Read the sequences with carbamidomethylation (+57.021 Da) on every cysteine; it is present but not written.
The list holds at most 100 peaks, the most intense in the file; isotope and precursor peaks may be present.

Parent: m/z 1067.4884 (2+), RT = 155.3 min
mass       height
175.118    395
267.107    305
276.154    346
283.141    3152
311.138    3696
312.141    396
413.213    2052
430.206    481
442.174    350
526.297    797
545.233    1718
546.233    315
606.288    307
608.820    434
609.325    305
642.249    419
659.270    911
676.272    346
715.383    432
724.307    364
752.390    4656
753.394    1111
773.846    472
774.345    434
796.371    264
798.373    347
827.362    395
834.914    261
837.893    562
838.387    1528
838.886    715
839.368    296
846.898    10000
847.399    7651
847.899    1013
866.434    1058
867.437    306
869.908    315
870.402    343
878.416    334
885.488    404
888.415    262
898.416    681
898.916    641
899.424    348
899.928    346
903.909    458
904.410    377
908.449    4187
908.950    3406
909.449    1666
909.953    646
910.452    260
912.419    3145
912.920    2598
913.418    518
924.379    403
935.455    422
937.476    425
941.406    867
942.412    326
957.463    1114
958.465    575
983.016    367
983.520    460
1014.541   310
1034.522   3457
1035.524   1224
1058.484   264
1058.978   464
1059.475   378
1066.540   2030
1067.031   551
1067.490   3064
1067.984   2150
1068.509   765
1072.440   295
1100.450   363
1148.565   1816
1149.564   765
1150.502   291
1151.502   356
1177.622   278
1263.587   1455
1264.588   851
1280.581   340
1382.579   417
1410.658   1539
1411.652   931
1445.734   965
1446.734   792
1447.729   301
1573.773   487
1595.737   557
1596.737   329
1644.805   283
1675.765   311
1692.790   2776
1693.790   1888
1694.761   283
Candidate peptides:
  YFMPGQFDNPANPE(-18.01)IHFK [0.35]
Annotation: 283.141 = a2, 311.138 = b2, 312.141 = b2 iso1, 430.206 = PGQF internal, 442.174 = b3, 659.270 = PGQFDN internal, 724.307 = b6, 752.390 = y6, 753.394 = y6 iso1, 798.373 = y14++, 837.893 = y15-H2O++, 838.387 = y15-NH3++, 838.886 = y15-NH3++ iso1, 846.898 = y15++, 847.399 = y15++ iso1, 847.899 = y15++ iso2, 866.434 = y7, 867.437 = y7 iso1, 903.909 = y16-NH3++, 904.410 = y16-NH3++ iso1, 912.419 = y16++, 912.920 = y16++ iso1, 913.418 = y16++ iso2, 937.476 = y8, 1034.522 = y9, 1035.524 = y9 iso1, 1058.484 = parent-H2O++, 1058.978 = parent-NH3++, 1059.475 = parent-NH3++ iso1, 1072.440 = a9, 1100.450 = b9, 1148.565 = y10, 1149.564 = y10 iso1, 1263.587 = y11, 1264.588 = y11 iso1, 1382.579 = b12, 1410.658 = y12, 1411.652 = y12 iso1, 1595.737 = y14, 1596.737 = y14 iso1, 1675.765 = y15-NH3, 1692.790 = y15, 1693.790 = y15 iso1

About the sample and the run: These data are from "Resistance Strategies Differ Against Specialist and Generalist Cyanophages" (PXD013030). The digesting enzyme was trypsin. Fragmentation by HCD; spectra measured on Q Exactive.